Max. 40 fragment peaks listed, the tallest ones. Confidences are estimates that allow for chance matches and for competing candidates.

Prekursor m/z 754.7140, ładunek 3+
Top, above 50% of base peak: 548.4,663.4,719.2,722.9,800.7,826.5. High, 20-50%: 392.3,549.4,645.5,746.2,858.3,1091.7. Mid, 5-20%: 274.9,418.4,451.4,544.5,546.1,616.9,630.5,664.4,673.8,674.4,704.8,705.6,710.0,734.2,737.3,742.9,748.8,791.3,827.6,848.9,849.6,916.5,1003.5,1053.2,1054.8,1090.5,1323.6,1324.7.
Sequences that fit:
- [TMTpro]-SPGGAGGGASGDGGFYDPK[TMTpro], 0.99
Modified residues: a TMTpro tag on the N-terminus and a TMTpro tag on K19 | Formula: C86[13C]14H150N22[15N]4O33 | Monoisotopic mass: 2261.1210 Da | Precursor error: -0.4 ppm | Matched intensity: 71% | Bonds covered: 11 of 18 | From protein: Isoform Alpha of Nectin-2 (NECTIN2, Q92692-2) | Position in protein: 393-411 | Order taken from the database: P2-A5, G6-A9, G11-D12
Marked peaks:
y2++	274.9
b1	392.3
y1	451.4
y7++	544.5
y2	548.4
y2 iso1	549.4
b13++	616.9
y9++	630.5
b14++	645.5
y3	663.4
y3 iso1	664.4
y10++	673.8
b5	674.4
b15++	719.2
prec-H2O+++	748.8
b16-H2O++	791.3
b16++	800.7
y4	826.5
y4 iso1	827.6
b17-H2O++	848.9
b17++	858.3
b9	916.5
b10	1003.5

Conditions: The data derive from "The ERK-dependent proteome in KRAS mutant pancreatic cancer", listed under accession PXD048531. Species sampled: Homo sapiens. The sample: material: cultured cells; health: pancreatic ductal adenocarcinoma (KRAS mutant); extract: total peptides (global proteome); multiplexed conditions: SCH772984 1 uM vs vehicle (DMSO), 1 h and 24 h; fraction: 16. The proteins underwent trypsin digestion. The fragmentation method was CID, and the measurements were made on Orbitrap Fusion Lumos. Fragment tolerance: 0.5 m/z.